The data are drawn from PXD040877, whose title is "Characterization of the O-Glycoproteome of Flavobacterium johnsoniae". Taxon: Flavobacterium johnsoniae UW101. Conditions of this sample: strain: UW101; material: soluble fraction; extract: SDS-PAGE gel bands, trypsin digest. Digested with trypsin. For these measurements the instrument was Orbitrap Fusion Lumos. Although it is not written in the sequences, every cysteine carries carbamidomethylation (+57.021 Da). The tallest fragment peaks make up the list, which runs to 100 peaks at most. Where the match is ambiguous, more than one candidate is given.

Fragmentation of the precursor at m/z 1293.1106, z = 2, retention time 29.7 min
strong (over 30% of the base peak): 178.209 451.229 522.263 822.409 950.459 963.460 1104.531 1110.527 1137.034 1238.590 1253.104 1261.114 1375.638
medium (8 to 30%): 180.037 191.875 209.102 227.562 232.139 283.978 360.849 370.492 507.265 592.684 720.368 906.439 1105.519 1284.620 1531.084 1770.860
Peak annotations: 209.10 -> int HA; 232.14 -> y2; 451.23 -> b4; 507.27 -> y4; 522.26 -> b5; 720.37 -> y6; 822.41 -> b8; 906.44 -> y8; 950.46 -> b9; 963.46 -> y9; 1110.53 -> y10; 1238.59 -> y11; 1261.11 -> p-CH4SO^2+; 1375.64 -> y12; 1770.86 -> y16-CH4SO
Possible sequences: {"DVVHATQAQM(ox)LHQFGGENVFQGR": "99%"}
Molecular formula: C111H169N35O35S
Calculated mass: 2584.2241 Da
Precursor error: -6.7 ppm
Explained intensity: 63%
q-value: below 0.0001
Protein's organism: Flavobacterium johnsoniae
Stretches of unproven order: D1-H4, T6-A8, M10-L11, G16-E17, N18-V19, F20-Q21, G22-R23